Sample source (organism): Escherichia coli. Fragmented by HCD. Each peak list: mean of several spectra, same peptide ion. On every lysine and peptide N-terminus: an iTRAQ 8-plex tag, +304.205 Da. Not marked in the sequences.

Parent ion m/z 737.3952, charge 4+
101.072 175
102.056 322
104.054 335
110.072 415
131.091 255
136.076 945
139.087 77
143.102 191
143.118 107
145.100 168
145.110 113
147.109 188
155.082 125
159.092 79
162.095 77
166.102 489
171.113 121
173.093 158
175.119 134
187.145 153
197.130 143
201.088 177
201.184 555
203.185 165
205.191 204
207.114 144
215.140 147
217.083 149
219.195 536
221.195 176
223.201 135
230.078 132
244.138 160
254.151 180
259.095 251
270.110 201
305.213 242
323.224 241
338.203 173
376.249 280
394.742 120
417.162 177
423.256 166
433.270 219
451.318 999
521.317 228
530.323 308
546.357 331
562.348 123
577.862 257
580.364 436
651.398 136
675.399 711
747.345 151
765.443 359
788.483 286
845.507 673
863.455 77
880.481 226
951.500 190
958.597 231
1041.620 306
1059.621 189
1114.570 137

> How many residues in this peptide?
Residues: 23.

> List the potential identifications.
AGIELGLTLIDTAEMYADGGAEK - 99%

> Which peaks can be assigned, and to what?
451.318 is y1 | 580.364 is y2 | 651.398 is y3 | 765.443 is y5 | 880.481 is y6 | 951.500 is y7 | 1114.570 is y8 | 376.249 is b1 | 433.270 is b2 | 546.357 is b3 | 675.399 is b4 | 788.483 is b5 | 845.507 is b6 | 958.597 is b7 | 1059.621 is b8 | 562.348 is y2-H2O | 863.455 is y6-NH3 | 1041.620 is b8-H2O | 143.118 is internal-GI-CO | 145.100 is internal-TA-CO | 155.082 is internal-TA-H2O | 171.113 is internal-GI | 173.093 is internal-TA | 187.145 is internal-LT-CO | 197.130 is internal-LT-H2O | 201.088 is internal-AE | 215.140 is internal-LT | 217.083 is internal-DT | 230.078 is internal-DGG | 417.162 is internal-DTAE | 102.056 is imm(E) | 104.054 is imm(M) | 136.076 is imm(Y) | 305.213 is tag ion

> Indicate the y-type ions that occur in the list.
y1, y2, y3, y5, y6, y7 and y8.

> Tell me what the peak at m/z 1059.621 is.
The identity of the m/z 1059.621 peak is b8: the first 8 residues (AGIELGLT), charge 1+.

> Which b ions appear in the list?
b1, b2, b3, b4, b5, b6, b7 and b8.